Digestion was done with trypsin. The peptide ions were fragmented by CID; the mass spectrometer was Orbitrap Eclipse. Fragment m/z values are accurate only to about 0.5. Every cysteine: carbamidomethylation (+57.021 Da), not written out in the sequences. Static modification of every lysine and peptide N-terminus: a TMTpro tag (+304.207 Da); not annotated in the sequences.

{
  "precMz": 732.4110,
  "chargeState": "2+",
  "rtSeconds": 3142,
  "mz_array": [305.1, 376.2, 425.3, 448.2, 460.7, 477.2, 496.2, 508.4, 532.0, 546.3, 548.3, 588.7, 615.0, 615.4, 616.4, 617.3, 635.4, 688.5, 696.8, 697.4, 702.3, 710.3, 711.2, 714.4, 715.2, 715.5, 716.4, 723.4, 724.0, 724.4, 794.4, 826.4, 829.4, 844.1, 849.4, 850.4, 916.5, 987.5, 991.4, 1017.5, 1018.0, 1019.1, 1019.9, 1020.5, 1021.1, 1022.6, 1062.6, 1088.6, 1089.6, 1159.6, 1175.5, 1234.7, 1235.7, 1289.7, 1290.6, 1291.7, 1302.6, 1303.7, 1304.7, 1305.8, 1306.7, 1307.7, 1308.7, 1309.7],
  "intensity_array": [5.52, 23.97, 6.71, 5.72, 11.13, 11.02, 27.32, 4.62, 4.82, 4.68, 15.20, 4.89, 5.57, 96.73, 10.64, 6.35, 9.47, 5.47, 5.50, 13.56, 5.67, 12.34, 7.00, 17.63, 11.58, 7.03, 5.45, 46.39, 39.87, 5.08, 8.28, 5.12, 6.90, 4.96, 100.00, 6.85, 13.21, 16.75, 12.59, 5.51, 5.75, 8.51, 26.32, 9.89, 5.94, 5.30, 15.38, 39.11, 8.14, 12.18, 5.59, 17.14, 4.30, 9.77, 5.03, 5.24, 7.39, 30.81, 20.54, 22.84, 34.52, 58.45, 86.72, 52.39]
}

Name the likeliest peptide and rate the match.
ATASVDAAALNR - 0.99

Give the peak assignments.
b6 849.4, y6 615.4, prec-H2O^2 723.4, y11 1088.6, b1 376.2, y10 987.5, b9 1062.6, b3 548.3, y9 916.5, b8 991.4, b2 477.2, y6 13C 616.4, b11 1289.7, b4 635.4, y11 13C 1089.6, y8 829.4, b6 13C 850.4, b11 13C 1290.6

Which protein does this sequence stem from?
Circadian input-output histidine kinase CikA (KY5_5876, A0A291QHD3), residues 30 to 41.

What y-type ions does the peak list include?
y6, y8, y9, y10 and y11.